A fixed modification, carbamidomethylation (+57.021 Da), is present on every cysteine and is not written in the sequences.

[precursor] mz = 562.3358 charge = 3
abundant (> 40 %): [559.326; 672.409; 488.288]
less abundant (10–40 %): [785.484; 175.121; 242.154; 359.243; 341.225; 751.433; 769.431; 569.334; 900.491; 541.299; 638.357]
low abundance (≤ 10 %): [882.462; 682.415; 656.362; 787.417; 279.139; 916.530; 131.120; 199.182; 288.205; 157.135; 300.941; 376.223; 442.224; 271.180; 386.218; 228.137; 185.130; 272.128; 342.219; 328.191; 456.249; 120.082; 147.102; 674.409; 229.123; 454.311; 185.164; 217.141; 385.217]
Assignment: IQVIDISMILAEAIR (99%)
Mods: none
Mass error: +15.6 ppm
Residues the ladder does not order: I1-Q2
Matched peaks:
  175.121 y1
  288.205 y2
  359.243 y3
  488.288 y4
  559.326 y5
  672.409 y6
  785.484 y7
  916.530 y8
  242.154 b2
  341.225 b3
  454.311 b4
  569.334 b5
  682.415 b6
  900.491 b8
  271.180 y2-NH3
  342.219 y3-NH3
  328.191 y6-NH3^2
  751.433 b7-H2O
  157.135 internal LA-CO
  185.130 internal LA
  228.137 internal QV
  272.128 internal AEA
  456.249 internal QVID

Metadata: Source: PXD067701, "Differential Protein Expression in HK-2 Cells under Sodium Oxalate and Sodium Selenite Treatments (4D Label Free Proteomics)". Source species: Homo sapiens. Urea lysis, FASP trypsin digestion; nanoLC (EASY nLC 1200, 30 cm C18, 150 min gradient) on Q Exactive HF-X, data-dependent acquisition, HCD top 60. Experimental condition: strain: HK-2; material: cells. The protease here was trypsin. Method used for fragmentation: HCD.